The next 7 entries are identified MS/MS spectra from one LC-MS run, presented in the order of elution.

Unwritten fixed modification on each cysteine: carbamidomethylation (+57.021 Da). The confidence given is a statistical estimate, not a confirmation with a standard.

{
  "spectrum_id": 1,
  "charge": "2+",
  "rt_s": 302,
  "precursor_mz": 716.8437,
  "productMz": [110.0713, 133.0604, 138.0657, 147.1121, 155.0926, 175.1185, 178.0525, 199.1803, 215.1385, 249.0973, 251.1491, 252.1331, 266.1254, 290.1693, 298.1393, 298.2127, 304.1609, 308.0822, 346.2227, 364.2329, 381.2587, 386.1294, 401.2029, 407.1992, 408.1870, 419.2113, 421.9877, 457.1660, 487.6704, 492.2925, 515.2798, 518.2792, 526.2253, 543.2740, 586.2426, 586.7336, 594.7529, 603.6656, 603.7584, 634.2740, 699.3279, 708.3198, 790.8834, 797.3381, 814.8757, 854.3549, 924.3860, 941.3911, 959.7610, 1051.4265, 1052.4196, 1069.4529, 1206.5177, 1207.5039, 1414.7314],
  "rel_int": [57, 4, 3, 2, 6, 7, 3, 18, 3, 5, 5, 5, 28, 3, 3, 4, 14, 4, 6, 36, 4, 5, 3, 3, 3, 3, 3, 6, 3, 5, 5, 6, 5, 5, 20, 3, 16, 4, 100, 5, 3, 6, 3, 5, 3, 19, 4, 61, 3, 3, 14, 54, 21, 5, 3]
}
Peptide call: IIHQSGYSNEER
How sure: near certain, 99%
Elemental formula: C60H93N19O22 | Calculated mass: 1431.6743 Da | Precursor neutral mass: 1431.673 Da
Assignments:
imm(H)	110.0713
y1	175.1185
a2	199.1803
int. IH	251.1491
int. HQ	266.1254
y2	304.1609
b3-H2O	346.2227
b3	364.2329
b4	492.2925
y9-H2O++	526.2253
y10-H2O++	594.7529
y10++	603.7584
y5	634.2740
precursor-NH3++	708.3198
y6	797.3381
y7	854.3549
y8	941.3911
y9-NH3	1052.4196
y9	1069.4529
y10	1206.5177

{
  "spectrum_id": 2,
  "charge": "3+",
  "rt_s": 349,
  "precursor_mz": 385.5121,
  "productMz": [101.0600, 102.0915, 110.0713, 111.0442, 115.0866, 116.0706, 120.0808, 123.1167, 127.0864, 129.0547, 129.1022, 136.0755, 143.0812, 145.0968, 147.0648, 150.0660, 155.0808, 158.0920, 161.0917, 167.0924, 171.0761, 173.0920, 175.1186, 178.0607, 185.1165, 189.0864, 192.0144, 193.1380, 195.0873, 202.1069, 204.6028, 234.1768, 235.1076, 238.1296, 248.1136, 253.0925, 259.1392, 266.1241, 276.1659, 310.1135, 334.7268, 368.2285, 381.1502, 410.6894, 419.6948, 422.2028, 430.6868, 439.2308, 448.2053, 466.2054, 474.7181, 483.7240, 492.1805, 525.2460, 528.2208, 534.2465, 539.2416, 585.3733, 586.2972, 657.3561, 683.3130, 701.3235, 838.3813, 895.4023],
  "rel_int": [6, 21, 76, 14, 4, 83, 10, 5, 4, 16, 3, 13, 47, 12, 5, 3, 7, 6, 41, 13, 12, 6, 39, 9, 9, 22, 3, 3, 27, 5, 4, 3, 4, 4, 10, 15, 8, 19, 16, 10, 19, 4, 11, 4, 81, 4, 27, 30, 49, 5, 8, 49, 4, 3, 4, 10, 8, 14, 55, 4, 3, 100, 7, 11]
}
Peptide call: STAGHDFYTR
How sure: near certain, 99%
Elemental formula: C50H71N15O17 | Calculated mass: 1153.5152 Da | Precursor neutral mass: 1153.514 Da
Assignments:
imm(H)	110.0713
imm(F)	120.0808
imm(Y)	136.0755
int. TA-CO	145.0968
int. TA-H2O	155.0808
y1-NH3	158.0920
a2	161.0917
int. GH-CO	167.0924
b2-H2O	171.0761
int. TA	173.0920
y1	175.1186
b2	189.0864
int. GH	195.0873
int. HD	253.0925
y2-NH3	259.1392
int. AGH	266.1241
y2	276.1659
int. GHD	310.1135
int. AGHD	381.1502
y6-H2O++	410.6894
y6++	419.6948
y3-NH3	422.2028
y3	439.2308
y7++	448.2053
y8-H2O++	474.7181
y8++	483.7240
y9-H2O++	525.2460
y9++	534.2465
y4	586.2972
y5-H2O	683.3130
y5	701.3235
y6	838.3813
y7	895.4023

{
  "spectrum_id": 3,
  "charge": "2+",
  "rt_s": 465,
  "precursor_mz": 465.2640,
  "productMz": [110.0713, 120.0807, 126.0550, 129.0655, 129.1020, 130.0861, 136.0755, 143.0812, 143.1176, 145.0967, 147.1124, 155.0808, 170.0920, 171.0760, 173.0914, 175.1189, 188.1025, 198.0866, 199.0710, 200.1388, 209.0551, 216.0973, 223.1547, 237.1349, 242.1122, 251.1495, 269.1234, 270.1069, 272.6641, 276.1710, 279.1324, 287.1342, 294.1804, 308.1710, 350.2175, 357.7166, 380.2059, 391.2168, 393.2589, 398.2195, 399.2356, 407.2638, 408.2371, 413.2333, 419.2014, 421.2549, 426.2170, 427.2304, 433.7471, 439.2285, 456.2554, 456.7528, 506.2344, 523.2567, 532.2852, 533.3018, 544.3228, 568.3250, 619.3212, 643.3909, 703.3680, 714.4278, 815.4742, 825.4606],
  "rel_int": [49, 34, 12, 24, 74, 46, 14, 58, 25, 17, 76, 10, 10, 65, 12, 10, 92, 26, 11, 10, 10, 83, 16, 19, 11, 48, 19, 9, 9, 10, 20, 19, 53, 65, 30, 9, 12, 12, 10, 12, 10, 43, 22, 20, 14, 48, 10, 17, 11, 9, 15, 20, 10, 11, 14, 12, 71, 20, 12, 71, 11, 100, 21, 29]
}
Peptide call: NTAVHLFK
How sure: near certain, 99%
Elemental formula: C43H68N12O11 | Calculated mass: 928.5131 Da | Precursor neutral mass: 928.513 Da
Assignments:
imm(H)	110.0713
imm(F)	120.0807
y1-H2O	129.1020
y1-NH3	130.0861
int. TA-CO	145.0967
y1	147.1124
int. TA-H2O	155.0808
int. TA	173.0914
a2	188.1025
b2-H2O	198.0866
b2-NH3	199.0710
b2	216.0973
int. HL-CO	223.1547
int. VH	237.1349
int. HL	251.1495
b3-H2O	269.1234
b3-NH3	270.1069
y4++	272.6641
y2-H2O	276.1710
b3	287.1342
y2	294.1804
int. AVH	308.1710
int. VHL	350.2175
y6++	357.7166
int. HLF	398.2195
y7-H2O++	399.2356
y3	407.2638
y7++	408.2371
int. AVHL	421.2549
precursor-H2O++	456.2554
precursor-NH3++	456.7528
b5-NH3	506.2344
b5	523.2567
y4	544.3228
b6-NH3	619.3212
y5	643.3909
y6	714.4278
y7	815.4742

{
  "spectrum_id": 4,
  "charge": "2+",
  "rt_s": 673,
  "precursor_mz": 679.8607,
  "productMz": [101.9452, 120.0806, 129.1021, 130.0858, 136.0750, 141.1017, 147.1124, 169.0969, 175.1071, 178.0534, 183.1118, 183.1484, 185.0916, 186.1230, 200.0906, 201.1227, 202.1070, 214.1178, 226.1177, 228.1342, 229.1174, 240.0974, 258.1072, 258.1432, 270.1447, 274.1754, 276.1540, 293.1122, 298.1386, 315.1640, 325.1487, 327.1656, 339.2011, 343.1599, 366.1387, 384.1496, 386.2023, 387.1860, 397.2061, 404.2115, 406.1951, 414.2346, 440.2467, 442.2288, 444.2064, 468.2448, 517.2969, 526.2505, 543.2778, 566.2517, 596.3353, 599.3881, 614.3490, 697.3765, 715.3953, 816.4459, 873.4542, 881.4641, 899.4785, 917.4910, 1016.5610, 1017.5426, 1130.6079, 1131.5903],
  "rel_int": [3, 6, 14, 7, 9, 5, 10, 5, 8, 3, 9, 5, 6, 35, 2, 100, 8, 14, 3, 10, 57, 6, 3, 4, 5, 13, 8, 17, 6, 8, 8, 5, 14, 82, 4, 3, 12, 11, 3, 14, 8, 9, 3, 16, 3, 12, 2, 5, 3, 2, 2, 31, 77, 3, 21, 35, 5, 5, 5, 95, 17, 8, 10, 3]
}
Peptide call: DLNVTTTPIQEK
How sure: near certain, 99%
Elemental formula: C58H99N15O22 | Calculated mass: 1357.7089 Da | Precursor neutral mass: 1357.707 Da
Assignments:
y1-H2O	129.1021
y1-NH3	130.0858
y1	147.1124
int. NV-CO	186.1230
a2	201.1227
int. NV	214.1178
int. LN	228.1342
b2	229.1174
int. QE-H2O	240.0974
int. QE	258.1072
y2-H2O	258.1432
y2	276.1540
a3	315.1640
b3-H2O	325.1487
int. PIQ	339.2011
b3	343.1599
y3-H2O	386.2023
y3-NH3	387.1860
y3	404.2115
a4	414.2346
int. TPIQ	440.2467
b4	442.2288
int. PIQE	468.2448
y4	517.2969
b5-NH3	526.2505
b5	543.2778
y5-H2O	596.3353
y5	614.3490
y6	715.3953
y7	816.4459
y8-H2O	899.4785
y8	917.4910
y9	1016.5610
y10	1130.6079

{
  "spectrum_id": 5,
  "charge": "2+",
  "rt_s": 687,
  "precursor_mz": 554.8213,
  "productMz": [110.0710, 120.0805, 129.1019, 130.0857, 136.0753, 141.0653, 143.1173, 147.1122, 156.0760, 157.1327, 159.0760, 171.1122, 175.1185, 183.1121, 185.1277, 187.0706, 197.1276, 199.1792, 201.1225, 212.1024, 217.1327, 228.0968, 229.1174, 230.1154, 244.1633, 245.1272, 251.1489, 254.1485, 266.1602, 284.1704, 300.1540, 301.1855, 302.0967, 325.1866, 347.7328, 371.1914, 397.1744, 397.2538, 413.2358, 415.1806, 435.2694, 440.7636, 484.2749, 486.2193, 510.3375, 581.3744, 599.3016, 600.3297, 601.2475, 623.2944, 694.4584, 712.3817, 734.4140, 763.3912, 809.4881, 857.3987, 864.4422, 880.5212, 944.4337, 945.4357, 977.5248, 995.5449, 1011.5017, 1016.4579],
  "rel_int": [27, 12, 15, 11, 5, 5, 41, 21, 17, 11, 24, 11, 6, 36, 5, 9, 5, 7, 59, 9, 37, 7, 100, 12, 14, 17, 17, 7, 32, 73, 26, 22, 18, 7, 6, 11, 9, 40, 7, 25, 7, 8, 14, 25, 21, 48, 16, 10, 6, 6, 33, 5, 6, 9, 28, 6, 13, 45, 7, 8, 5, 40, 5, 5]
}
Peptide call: LDADLAIIHK
How sure: near certain, 99%
Elemental formula: C50H85N13O15 | Calculated mass: 1107.6288 Da | Precursor neutral mass: 1107.628 Da
Assignments:
imm(H)	110.0710
y1-H2O	129.1019
y1-NH3	130.0857
y1	147.1122
int. LA-CO	157.1327
int. DA-CO	159.0760
int. LA	185.1277
int. DA	187.0706
a2	201.1225
b2	229.1174
int. IH	251.1489
y2-H2O	266.1602
y2	284.1704
b3	300.1540
int. DAD	302.0967
y6++	347.7328
int. ADLA	371.1914
b4-H2O	397.1744
y3	397.2538
int. DLAI	413.2358
b4	415.1806
int. AIIH	435.2694
y8++	440.7636
y4	510.3375
y5	581.3744
b6	599.3016
y6	694.4584
b7	712.3817
y7	809.4881
y8	880.5212
y9	995.5449

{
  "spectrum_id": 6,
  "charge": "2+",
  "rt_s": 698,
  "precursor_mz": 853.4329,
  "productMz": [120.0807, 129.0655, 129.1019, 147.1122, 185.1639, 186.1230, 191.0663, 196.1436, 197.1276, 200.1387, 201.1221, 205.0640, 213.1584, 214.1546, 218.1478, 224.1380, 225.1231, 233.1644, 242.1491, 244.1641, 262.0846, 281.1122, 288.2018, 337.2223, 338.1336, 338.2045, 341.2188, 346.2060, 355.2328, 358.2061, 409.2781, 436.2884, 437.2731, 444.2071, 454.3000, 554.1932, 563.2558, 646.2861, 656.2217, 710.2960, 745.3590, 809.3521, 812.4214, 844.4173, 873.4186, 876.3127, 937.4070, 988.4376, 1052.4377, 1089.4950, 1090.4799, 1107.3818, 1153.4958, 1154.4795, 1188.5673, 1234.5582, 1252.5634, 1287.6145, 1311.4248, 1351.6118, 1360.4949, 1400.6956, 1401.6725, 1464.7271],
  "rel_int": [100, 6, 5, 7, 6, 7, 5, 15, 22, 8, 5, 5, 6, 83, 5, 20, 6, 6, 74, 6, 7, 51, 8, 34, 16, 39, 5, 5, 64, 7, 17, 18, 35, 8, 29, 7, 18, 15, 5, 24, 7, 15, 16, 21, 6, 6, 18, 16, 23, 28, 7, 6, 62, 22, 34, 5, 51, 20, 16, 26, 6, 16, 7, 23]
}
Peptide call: QILVVTDQVM(+15.99)GCQAK
How sure: near certain, 99%
Elemental formula: C71H124N20O24S2 | Calculated mass: 1704.8539 Da | Precursor neutral mass: 1704.851 Da
Assignments:
y1-H2O	129.1019
y1	147.1122
int. LV-CO	185.1639
y2-H2O	200.1387
y2-NH3	201.1221
int. M(+15.99)G	205.0640
int. LV	213.1584
a2	214.1546
y2	218.1478
b2-H2O	224.1380
b2-NH3	225.1231
b2	242.1491
b3-H2O	337.2223
b3-NH3	338.2045
y3	346.2060
b3	355.2328
b4-H2O	436.2884
b4-NH3	437.2731
int. VTDQ	444.2071
b4	454.3000
y5	563.2558
y6	710.2960
y7-CH4SO	745.3590
y7	809.3521
precursor-H2O++	844.4173
y8-CH4SO	873.4186
y8	937.4070
y9	1052.4377
y10-CH4SO	1089.4950
y10	1153.4958
y11-CH4SO	1188.5673
y11-H2O	1234.5582
y11	1252.5634
y12	1351.6118
y13	1464.7271

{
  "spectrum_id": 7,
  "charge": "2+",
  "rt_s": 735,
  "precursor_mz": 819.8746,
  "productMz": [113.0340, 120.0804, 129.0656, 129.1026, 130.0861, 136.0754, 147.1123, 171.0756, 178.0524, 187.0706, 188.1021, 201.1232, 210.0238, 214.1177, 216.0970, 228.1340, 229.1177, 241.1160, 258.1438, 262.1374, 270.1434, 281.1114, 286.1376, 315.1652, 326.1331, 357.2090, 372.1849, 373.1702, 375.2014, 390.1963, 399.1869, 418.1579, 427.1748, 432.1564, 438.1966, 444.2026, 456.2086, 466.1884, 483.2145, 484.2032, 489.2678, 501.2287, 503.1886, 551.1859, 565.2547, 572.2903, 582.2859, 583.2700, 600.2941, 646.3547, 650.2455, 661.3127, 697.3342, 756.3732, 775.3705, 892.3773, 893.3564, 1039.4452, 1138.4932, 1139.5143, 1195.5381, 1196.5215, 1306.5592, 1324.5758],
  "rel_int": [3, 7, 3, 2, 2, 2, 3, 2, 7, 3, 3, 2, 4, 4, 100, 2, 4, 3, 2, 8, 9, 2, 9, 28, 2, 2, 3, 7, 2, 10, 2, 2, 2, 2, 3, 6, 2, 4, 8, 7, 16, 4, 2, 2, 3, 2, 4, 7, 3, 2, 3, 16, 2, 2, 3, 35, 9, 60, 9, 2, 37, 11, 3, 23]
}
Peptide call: TNVEGVFACGDVQDK
How sure: near certain, 99%
Elemental formula: C68H107N19O26S | Calculated mass: 1637.7355 Da | Precursor neutral mass: 1637.735 Da
Assignments:
imm(F)	120.0804
y1-H2O	129.1026
y1-NH3	130.0861
y1	147.1123
int. EG	187.0706
a2	188.1021
int. VE-CO	201.1232
int. NV	214.1177
b2	216.0970
int. VQ	228.1340
int. VE	229.1177
y2	262.1374
int. VEG	286.1376
b3	315.1652
y3-H2O	372.1849
y3-NH3	373.1702
int. GVFA	375.2014
y3	390.1963
b4	444.2026
b5-H2O	483.2145
b5-NH3	484.2032
y4	489.2678
b5	501.2287
b6-H2O	582.2859
b6-NH3	583.2700
b6	600.2941
y6	661.3127
y8	892.3773
y9	1039.4452
y11	1195.5381
y12-H2O	1306.5592
y12	1324.5758

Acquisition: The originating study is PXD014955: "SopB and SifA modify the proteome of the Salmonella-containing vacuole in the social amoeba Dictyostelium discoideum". The study covers Dictyostelium discoideum and Salmonella enterica subsp. enterica serovar Typhimurium str. 14028S. Recorded for this sample: fraction: gel slice 7. Proteins were proteolysed with trypsin. These are HCD spectra acquired on Q Exactive.